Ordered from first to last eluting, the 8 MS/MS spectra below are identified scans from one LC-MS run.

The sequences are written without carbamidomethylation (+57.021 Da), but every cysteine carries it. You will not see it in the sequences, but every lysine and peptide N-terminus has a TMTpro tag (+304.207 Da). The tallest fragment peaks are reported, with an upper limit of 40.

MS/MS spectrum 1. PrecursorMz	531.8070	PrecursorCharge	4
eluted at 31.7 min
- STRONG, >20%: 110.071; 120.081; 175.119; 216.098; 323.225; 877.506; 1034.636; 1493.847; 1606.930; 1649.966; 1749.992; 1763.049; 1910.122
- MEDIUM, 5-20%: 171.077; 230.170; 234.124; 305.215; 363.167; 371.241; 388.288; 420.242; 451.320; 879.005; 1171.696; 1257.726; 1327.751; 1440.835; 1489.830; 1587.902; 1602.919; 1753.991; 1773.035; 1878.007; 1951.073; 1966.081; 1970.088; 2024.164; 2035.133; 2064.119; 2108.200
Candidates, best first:
1) TNFISSHTEKPVR (0.90)
Molecular formula: C82[13C]14H156N22[15N]4O27; Theoretical neutral mass: 2123.1984 Da; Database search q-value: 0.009; Precursor neutral mass: 2123.199 Da
Fragment assignments:
  110.07 imm(H)
  120.08 imm(F)
  175.12 y1
  305.22 tag ion
  371.24 y3
  1257.73 y8
  1587.90 y11-NH3
  1753.99 b10

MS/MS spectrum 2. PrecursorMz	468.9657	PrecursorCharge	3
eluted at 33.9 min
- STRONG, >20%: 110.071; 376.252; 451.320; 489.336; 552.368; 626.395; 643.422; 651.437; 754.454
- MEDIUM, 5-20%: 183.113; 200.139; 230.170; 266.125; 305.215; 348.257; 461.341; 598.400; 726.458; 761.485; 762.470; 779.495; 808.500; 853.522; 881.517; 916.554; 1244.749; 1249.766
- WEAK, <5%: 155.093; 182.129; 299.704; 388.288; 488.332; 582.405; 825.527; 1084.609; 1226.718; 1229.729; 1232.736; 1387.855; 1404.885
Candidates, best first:
1) ALNLHTK (0.85)
Molecular formula: C51[13C]14H111N13[15N]4O16; Theoretical neutral mass: 1403.8746 Da; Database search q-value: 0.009; Precursor neutral mass: 1403.875 Da
Fragment assignments:
  110.07 imm(H)
  305.22 tag ion
  348.26 a1
  376.25 b1
  451.32 y1
  461.34 a2
  489.34 b2
  552.37 y2
  825.53 a5
  853.52 b5
  916.55 y5
  1404.89 precursor

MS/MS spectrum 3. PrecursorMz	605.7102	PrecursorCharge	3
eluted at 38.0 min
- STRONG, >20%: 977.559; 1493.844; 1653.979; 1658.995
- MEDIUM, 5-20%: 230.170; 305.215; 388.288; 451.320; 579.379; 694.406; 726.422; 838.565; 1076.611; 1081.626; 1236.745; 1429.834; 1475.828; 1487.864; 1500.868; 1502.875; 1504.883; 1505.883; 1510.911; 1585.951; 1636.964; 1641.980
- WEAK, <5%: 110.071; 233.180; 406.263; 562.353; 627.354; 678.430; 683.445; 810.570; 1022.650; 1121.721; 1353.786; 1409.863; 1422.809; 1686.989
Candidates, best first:
1) TKPSVDQK (0.99)
Molecular formula: C62[13C]21H142N14[15N]6O23; Theoretical neutral mass: 1814.1083 Da; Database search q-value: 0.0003; Precursor neutral mass: 1814.109 Da
Fragment assignments:
  305.22 tag ion
  406.26 b1
  451.32 y1
  562.35 y2-NH3
  579.38 y2
  694.41 y3
  810.57 a2
  838.57 b2
  977.56 y6
  1022.65 b4
  1121.72 b5
  1236.75 b6
  1409.86 y7

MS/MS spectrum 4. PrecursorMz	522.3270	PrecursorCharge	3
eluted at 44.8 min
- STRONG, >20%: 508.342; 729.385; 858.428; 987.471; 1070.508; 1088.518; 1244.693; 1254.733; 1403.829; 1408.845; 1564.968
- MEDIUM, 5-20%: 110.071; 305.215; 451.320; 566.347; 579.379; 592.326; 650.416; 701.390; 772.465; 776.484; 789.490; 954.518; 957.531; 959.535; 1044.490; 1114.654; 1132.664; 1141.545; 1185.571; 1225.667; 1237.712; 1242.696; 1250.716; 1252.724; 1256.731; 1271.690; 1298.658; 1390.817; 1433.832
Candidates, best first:
1) SALGRPLDK (0.90)
Molecular formula: C57[13C]14H123N15[15N]4O19; Theoretical neutral mass: 1563.9594 Da; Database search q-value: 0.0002; Precursor neutral mass: 1563.959 Da
Fragment assignments:
  305.22 tag ion
  451.32 y1
  566.35 y2
  772.47 b5-NH3
  776.48 y4
  789.49 b5
  1114.65 b8
  1564.97 precursor

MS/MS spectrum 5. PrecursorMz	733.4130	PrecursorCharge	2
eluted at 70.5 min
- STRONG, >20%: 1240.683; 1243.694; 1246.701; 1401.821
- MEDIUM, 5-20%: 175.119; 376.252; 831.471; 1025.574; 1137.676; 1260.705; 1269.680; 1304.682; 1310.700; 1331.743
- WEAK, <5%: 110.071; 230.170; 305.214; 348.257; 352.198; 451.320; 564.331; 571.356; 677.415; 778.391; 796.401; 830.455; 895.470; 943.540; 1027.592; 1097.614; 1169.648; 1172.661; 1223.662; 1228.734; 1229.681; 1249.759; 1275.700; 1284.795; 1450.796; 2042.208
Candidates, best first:
1) AM[Oxidation]LCVPVISR (0.90)
Molecular formula: C57[13C]7H113N15[15N]2O17S2; Theoretical neutral mass: 1464.8117 Da; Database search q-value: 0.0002; Precursor neutral mass: 1464.811 Da
Fragment assignments:
  175.12 y1
  305.21 tag ion
  348.26 a1
  376.25 b1
  571.36 y5
  778.39 b4-H2O
  796.40 b4
  830.46 y7
  831.47 b5-CH4SO
  895.47 b5
  943.54 y8
  1027.59 b7-CH4SO

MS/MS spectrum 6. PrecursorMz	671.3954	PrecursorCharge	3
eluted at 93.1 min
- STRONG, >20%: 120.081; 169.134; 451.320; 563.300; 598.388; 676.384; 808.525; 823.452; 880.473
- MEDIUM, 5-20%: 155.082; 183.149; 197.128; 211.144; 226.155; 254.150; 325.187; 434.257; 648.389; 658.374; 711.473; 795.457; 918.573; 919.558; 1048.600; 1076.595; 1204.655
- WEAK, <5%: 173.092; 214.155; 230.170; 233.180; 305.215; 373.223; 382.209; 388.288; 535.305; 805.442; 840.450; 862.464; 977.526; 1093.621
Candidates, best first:
1) EEIFGPVQPLFK (0.99)
Molecular formula: C84[13C]14H152N16[15N]4O24; Theoretical neutral mass: 2011.1639 Da; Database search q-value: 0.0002; Precursor neutral mass: 2011.164 Da
Fragment assignments:
  120.08 imm(F)
  155.08 internal GP
  169.13 internal PV-CO
  183.15 internal PL-CO
  197.13 internal PV
  211.14 internal PL
  254.15 internal GPV
  305.22 tag ion
  325.19 internal PVQ
  382.21 internal GPVQ
  434.26 b1
  451.32 y1
  535.31 a2
  563.30 b2
  598.39 y2
  648.39 a3
  658.37 b3-H2O
  676.38 b3
  711.47 y3
  795.46 a4
  805.44 b4-H2O
  808.53 y4
  823.45 b4
  862.46 b5-H2O
  880.47 b5
  919.56 y5-NH3
  977.53 b6
  1048.60 a7
  1076.60 b7
  1204.66 b8

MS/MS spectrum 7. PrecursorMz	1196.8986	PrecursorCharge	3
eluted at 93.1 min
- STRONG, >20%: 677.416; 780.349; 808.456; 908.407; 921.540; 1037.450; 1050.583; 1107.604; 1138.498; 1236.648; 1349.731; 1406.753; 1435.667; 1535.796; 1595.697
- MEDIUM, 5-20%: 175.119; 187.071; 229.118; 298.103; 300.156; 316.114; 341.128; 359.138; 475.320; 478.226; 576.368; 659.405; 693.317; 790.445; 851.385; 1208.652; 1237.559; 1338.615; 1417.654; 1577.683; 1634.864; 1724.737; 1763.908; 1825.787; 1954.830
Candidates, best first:
1) GITTMIEGELGEVETECPTVTEGASSQSSER (0.99)
Molecular formula: C140[13C]7H243N37[15N]2O60S2; Theoretical neutral mass: 3587.6779 Da; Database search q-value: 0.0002; Precursor neutral mass: 3587.674 Da
Fragment assignments:
  175.12 y1
  187.07 internal EG
  229.12 internal EV
  298.10 internal EGE-H2O
  300.16 internal IEG
  316.11 internal EGE
  341.13 internal CPT-H2O
  359.14 internal CPT
  475.32 b2
  478.23 y4
  576.37 b3
  659.41 b4-H2O
  677.42 b4
  693.32 y6
  780.35 y7
  790.45 b5-H2O
  808.46 b5
  851.39 y8
  908.41 y9
  921.54 b6
  1037.45 y10
  1050.58 b7
  1107.60 b8
  1138.50 y11
  1208.65 a9
  1236.65 b9
  1237.56 y12
  1338.62 y13
  1349.73 b10
  1406.75 b11
  1417.65 y14-H2O
  1435.67 y14
  1535.80 b12
  1577.68 y15-H2O
  1595.70 y15
  1634.86 b13
  1724.74 y16
  1763.91 b14
  1825.79 y17
  1954.83 y18

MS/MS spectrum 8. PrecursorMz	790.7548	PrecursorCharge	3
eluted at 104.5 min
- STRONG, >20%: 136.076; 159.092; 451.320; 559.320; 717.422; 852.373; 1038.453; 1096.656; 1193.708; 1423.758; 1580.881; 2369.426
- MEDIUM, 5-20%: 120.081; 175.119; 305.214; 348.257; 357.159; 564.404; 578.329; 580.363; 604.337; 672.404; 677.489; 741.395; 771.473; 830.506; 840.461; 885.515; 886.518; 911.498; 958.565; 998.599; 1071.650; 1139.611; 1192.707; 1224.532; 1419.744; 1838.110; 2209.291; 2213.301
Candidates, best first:
1) MADDDWWPMQILIK (0.90)
Molecular formula: C97[13C]14H170N20[15N]4O28S2; Theoretical neutral mass: 2369.2409 Da; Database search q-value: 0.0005; Precursor neutral mass: 2369.243 Da
Fragment assignments:
  159.09 imm(W)
  305.21 tag ion
  451.32 y1
  564.40 y2
  677.49 y3
  852.37 b5
  1038.45 b6
  1224.53 b7

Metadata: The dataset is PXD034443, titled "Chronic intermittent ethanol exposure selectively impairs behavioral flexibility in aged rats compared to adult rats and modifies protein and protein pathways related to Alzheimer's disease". Sample: Rattus norvegicus. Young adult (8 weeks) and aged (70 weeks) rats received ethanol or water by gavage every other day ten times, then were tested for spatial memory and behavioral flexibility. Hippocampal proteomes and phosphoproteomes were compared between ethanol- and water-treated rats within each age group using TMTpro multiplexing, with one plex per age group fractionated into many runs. Sample conditions: material: hippocampus; time: young adult (8 weeks old at start); tmt mix: ethanol gavage and water gavage rats; fraction: 11. The protein sample was treated with trypsin for digestion. MS instrument: Q Exactive HF.